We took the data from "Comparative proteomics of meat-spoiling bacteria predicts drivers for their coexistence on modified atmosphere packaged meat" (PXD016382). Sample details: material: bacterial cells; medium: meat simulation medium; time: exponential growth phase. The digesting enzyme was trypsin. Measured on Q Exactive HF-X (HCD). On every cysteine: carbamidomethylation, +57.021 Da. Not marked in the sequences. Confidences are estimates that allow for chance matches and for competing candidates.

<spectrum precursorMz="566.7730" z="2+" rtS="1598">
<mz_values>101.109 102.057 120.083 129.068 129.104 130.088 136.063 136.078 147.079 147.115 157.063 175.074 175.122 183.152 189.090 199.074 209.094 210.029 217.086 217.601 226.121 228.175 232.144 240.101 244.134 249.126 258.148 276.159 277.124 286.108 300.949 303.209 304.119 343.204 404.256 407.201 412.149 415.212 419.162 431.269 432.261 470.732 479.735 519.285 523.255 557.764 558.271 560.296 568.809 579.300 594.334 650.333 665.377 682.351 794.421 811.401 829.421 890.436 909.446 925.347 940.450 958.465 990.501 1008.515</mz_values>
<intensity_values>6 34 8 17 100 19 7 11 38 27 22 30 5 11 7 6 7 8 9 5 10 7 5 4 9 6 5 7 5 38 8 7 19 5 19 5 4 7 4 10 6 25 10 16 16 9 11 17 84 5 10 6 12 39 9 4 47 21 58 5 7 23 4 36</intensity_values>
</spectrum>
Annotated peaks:
mz,ion
101.109,imm. K
102.057,imm. E
120.083,imm. F
129.104,y1-H2O
130.088,y1-NH3
136.078,imm. Y
147.115,y1
189.090,a2
199.074,b2-H2O
217.086,b2
244.134,y2-H2O
286.108,b3-H2O
304.119,b3
415.212,y7++
523.255,y9++
557.764,precursor-H2O++
558.271,precursor-H2O++ isotope
682.351,y6
811.401,y7-H2O
829.421,y7
ID: SESFGYVTN[+0.9840]K, 90%
Mods: deamidation on N9 | Explained intensity: 41% | Bond coverage: 5 of 9 | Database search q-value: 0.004 | From protein: Calcineurin-like phosphoesterase domain-containing protein (CNY62_02415, A0A1D2LTP0) | Position in protein: 606-615 | Protein's organism: Brochothrix thermosphacta | Neutral mass: 1131.531 Da